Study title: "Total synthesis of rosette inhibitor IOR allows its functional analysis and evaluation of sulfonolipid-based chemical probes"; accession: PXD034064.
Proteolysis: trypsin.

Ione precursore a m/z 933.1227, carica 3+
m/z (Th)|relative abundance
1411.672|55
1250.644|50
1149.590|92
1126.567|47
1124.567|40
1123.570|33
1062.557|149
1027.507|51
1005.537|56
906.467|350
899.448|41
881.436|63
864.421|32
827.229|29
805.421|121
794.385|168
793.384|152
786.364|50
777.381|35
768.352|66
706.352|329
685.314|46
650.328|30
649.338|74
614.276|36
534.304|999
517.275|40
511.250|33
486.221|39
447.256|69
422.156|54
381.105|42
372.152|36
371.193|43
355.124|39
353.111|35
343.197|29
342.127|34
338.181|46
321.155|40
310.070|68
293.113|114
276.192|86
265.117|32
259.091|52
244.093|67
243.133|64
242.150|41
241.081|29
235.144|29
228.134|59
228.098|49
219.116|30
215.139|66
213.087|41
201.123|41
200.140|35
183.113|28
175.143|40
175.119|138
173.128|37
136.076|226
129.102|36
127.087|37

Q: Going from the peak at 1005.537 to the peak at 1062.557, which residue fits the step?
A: The spacing comes out at 57.020. That corresponds to glycine (G), residue mass 57.021.

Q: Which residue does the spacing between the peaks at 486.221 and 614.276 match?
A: The peaks are 128.055 apart, matching glutamine (Q) with residue mass 128.059.

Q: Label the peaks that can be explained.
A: 175.119 y1 +R | 338.181 y2 +Y | 534.304 y4 +PV | 706.352 y6 +GD | 805.421 y7 +V | 906.467 y8 +T | 1005.537 y9 +V | 1062.557 y10 +G | 1149.590 y11 +S | 1250.644 y12 +T | 243.133 b2 +LE | 371.193 b3 +Q | 486.221 b4 +D | 614.276 b5 +Q | 685.314 b6 +A | 786.364 b7 +T | 899.448 b8 +I | 1027.507 b9 +Q | 1126.567 b10 +V | 321.155 y2-NH3 | 517.275 y4-NH3 | 768.352 b7-H2O | 881.436 b8-H2O | 215.139 a2 | 343.197 a3 | 173.128 int. VT-CO | 183.113 int. VT-H2O | 200.140 int. QV-CO | 201.123 int. VT | 213.087 int. DP | 228.134 int. QV | 241.081 int. EE-H2O | 242.150 int. IQ | 244.093 int. QD | 259.091 int. EE | 265.117 int. YE-CO | 293.113 int. YE | 372.152 int. QDQ | 422.156 int. YEE | 136.076 imm Y

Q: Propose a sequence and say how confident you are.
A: LEQDQATIQVYEETSGVTVGDPVYR (confidence 99%)